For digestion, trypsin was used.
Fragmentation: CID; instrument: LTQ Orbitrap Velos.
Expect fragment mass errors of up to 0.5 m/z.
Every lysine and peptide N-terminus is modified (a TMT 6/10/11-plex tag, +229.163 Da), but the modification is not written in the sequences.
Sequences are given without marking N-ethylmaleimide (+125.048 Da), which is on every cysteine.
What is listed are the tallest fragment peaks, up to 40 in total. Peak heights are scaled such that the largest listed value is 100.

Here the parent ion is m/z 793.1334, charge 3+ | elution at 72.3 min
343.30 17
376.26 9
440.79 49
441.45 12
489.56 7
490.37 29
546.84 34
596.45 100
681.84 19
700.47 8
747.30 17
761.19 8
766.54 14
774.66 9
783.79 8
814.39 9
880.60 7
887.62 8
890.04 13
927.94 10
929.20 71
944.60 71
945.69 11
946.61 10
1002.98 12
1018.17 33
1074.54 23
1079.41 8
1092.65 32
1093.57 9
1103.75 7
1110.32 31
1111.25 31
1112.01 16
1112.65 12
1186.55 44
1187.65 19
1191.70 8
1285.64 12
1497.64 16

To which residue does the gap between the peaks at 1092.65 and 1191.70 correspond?
Between the peaks lies a gap of 99.05, matching valine (V), for which the residue mass is 99.07.

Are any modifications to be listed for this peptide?
No reportable modification.

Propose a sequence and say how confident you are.
1. LFPLNQEDVPDKFK [99%]

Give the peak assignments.
- 343.30: b1+
- 376.26: y1+
- 440.79: y3++
- 490.37: b2+
- 546.84: y5++
- 596.45: y6++
- 700.47: b4+
- 814.39: b5+
- 880.60: y3+
- 927.94: b12++
- 944.60: y12++
- 1018.17: y13++
- 1074.54: y5-H2O+
- 1092.65: y5+
- 1093.57: y5+ M+1
- 1186.55: b8+
- 1187.65: b8+ M+1
- 1191.70: y6+
- 1285.64: b9+
- 1497.64: b11+

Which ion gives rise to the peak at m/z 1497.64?
m/z 1497.64: b11+, the first 11 residues (LFPLNQEDVPD), charge 1+.

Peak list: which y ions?
y1, y3, y5, y6, y12 and y13.

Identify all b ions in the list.
b1, b2, b4, b5, b8, b9, b11 and b12.

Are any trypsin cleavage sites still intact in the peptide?
1 (after K12).